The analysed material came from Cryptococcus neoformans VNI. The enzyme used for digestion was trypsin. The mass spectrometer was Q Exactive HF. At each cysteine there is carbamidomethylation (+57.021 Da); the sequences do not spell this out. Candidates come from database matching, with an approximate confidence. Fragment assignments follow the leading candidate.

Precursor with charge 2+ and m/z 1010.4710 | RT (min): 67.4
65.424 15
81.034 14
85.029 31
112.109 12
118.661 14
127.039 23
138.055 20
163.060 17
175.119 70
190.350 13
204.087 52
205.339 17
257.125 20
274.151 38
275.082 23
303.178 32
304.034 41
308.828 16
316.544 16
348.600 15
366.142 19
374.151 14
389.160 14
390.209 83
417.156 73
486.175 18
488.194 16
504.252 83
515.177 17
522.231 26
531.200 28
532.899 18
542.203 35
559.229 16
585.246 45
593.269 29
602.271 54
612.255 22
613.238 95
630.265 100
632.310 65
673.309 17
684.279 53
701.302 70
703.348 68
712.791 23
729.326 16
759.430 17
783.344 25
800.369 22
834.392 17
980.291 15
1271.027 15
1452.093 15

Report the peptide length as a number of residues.
Length: 20 residues.

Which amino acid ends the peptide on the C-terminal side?
Arginine, written R.

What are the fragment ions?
[(175.119, "y1 +R"), (303.178, "y2 +Q"), (390.209, "y3 +S"), (504.252, "y4 +N"), (632.310, "y5 +Q"), (703.348, "y6 +A"), (834.392, "y7 +M"), (257.125, "b3 +AAN"), (417.156, "b4 +C"), (531.200, "b6 +GG"), (630.265, "b7 +V"), (701.302, "b8 +A"), (800.369, "b9 +V"), (602.271, "y11-17(2+)"), (612.255, "b7-18"), (613.238, "b7-17"), (684.279, "b8-17"), (783.344, "b9-17"), (389.160, "a4"), (673.309, "a8"), (275.082, "internal NC"), (374.151, "internal CGGV")]

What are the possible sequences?
1) AANCGGVAVSGLEMAQNSQR - 99%

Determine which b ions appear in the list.
b3, b4, b6, b7, b8 and b9.

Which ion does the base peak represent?
m/z 630.265 is assigned as b7, that is, the first 7 residues (AANCGGV), charge 1+.

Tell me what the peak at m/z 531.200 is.
Peak at m/z 531.200, assigned b6: the first 6 residues (AANCGG), charge 1+.

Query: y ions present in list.
y1, y2, y3, y4, y5, y6 and y7.